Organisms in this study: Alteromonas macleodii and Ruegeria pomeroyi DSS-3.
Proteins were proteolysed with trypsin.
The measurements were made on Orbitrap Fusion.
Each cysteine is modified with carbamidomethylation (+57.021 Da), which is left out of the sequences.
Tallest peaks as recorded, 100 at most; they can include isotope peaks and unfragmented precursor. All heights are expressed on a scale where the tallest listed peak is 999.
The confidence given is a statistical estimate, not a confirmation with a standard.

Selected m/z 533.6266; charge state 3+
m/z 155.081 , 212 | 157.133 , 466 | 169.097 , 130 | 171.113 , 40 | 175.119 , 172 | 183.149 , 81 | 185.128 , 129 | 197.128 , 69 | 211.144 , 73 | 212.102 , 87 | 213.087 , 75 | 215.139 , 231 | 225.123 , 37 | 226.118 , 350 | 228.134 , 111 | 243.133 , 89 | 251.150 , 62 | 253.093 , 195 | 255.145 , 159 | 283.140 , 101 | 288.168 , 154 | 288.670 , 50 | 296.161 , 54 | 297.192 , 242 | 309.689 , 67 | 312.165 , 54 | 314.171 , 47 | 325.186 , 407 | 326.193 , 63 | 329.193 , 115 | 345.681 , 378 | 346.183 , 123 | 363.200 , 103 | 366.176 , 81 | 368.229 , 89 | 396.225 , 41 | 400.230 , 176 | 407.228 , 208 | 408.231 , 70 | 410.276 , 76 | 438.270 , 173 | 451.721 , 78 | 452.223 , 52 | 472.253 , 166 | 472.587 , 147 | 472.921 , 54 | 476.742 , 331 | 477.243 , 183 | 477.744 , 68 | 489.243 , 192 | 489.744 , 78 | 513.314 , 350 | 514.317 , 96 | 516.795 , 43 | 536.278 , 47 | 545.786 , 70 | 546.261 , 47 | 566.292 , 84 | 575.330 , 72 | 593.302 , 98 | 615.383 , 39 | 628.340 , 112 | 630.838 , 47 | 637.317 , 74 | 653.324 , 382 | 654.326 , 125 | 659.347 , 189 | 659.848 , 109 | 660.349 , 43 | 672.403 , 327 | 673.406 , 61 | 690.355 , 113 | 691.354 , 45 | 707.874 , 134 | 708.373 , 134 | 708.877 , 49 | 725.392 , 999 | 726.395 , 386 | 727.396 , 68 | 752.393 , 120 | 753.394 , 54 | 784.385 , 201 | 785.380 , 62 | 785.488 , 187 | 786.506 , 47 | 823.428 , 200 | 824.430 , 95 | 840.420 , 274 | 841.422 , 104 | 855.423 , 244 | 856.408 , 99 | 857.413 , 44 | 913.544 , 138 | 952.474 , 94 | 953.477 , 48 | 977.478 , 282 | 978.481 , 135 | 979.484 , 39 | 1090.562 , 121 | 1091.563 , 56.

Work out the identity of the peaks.
- 175.12: y1 +R
- 329.19: y3 +GP
- 400.23: y4 +A
- 513.31: y5 +L
- 628.34: y6 +D
- 725.39: y7 +P
- 363.20: y7^2
- 840.42: y8 +D
- 977.48: y9 +H
- 489.24: y9^2
- 1090.56: y10 +I
- 545.79: y10^2
- 630.84: y12^2 +AV
- 659.35: y13^2 +G
- 707.87: y14^2 +P
- 472.25: y14^3
- 185.13: b2 +AL
- 255.15: y2-NH3
- 312.17: y3-NH3
- 157.13: a2
- 226.12: internal PGA
- 228.13: internal GAV
- 325.19: internal PGAV
- 366.18: internal IHD
- 438.27: internal PGAVI
- 575.33: internal PGAVIH
- 472.59: y14^3+i
- 472.92: y14^3+2i
- 489.74: y9^2+i
- 514.32: y5+i
- 659.85: y13^2+i
- 660.35: y13^2+2i
- 708.37: y14^2+i
- 708.88: y14^2+2i
- 726.40: y7+i
- 727.40: y7+2i
- 841.42: y8+i
- 978.48: y9+i
- 979.48: y9+2i
- 1091.56: y10+i

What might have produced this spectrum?
ALPGAVIHDPDLAGPR - very high